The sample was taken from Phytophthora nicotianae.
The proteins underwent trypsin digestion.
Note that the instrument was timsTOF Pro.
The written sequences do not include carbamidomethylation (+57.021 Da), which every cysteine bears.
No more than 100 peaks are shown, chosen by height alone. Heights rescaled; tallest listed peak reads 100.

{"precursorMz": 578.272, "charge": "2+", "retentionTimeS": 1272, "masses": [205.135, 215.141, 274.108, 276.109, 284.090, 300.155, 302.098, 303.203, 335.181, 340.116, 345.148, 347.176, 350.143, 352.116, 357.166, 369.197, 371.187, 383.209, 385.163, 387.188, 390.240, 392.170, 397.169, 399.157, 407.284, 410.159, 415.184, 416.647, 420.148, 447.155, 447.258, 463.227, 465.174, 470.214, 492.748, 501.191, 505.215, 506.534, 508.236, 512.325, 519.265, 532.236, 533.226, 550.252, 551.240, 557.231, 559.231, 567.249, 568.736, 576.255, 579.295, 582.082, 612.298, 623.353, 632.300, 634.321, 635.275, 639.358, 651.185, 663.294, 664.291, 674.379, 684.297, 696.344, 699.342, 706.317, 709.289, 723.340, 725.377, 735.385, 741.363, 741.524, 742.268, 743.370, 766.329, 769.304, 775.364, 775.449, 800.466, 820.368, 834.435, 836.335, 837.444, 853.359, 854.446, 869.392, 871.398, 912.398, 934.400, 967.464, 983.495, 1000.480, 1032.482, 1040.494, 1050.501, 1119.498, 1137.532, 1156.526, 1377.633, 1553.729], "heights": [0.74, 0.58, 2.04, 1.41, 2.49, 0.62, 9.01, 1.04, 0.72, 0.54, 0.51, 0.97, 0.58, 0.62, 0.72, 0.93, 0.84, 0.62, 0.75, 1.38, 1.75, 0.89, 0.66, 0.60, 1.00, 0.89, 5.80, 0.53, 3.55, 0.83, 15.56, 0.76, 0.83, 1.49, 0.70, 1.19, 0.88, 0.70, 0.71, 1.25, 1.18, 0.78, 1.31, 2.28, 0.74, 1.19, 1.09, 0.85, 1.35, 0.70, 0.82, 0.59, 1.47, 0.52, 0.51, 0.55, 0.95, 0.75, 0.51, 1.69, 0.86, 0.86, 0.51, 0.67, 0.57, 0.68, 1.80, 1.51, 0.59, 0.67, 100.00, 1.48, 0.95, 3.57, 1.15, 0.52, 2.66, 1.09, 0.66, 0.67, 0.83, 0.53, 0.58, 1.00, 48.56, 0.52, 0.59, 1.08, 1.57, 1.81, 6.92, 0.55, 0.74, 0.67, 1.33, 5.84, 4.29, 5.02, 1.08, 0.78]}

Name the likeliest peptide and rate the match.
1. DGELYMGSVGK 0.99

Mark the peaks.
a3 274.108
b3-H2O 284.090
internal GEL 300.155
b3 302.098
y3 303.203
y7++ 371.187
a4 387.188
y4 390.240
b4-H2O 397.169
b4 415.184
y5 447.258
b6 709.289
y7 741.363
y8 854.446
b9-H2O 934.400
y9 983.495

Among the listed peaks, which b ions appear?
b3, b4 and b6.

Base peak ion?
The peak at m/z 741.363 is assigned to y7, which represents the last 7 residues (YMGSVGK), charge 1+.

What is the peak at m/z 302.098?
m/z 302.098 is labelled b3, which refers to the first 3 residues (DGE), charge 1+.

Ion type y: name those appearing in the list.
y3, y4, y5, y7, y8 and y9.